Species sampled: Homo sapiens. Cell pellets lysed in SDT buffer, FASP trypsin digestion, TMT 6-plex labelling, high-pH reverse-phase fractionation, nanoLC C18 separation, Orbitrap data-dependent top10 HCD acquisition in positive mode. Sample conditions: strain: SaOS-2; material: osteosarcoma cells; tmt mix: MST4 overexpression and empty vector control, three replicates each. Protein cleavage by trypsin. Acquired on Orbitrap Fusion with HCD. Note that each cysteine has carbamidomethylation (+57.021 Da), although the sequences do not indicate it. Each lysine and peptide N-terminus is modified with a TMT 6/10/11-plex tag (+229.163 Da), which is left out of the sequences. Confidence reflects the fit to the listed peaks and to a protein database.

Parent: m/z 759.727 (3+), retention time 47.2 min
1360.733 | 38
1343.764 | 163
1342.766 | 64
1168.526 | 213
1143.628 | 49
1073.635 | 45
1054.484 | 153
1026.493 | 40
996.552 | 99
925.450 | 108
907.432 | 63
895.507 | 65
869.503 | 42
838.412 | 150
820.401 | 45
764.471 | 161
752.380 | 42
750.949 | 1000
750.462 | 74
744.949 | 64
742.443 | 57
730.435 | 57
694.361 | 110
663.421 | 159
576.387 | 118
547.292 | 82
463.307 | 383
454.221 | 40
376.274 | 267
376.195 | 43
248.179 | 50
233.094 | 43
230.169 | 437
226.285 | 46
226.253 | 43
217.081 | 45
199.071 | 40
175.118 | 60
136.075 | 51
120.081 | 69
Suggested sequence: ETSFGSSENITMTSLSK
Estimated confidence: 0.99
Monoisotopic mass: 2276.1612 Da; Explained intensity: 58%; Bond coverage: 13 of 16; Protein: Synergin gamma (SYNRG, Q9UMZ2); Location: 930-946; Species: Homo sapiens; Neutral mass: 2276.159 Da; Residues whose order the peaks leave open: E1-S3, G5-S6
Peak annotations:
376.274  y1 +K
463.307  y2 +S
576.387  y3 +L
663.421  y4 +S
764.471  y5 +T
895.507  y6 +M
996.552  y7 +T
547.292  b3 +ETS
694.361  b4 +F
838.412  b6 +GS
925.450  b7 +S
1054.484  b8 +E
1168.526  b9 +N
820.401  b6-H2O
907.432  b7-H2O
1026.493  a8
199.071  internal SE-H2O
217.081  internal SE
233.094  internal TM
120.081  immonium F
230.169  whole tag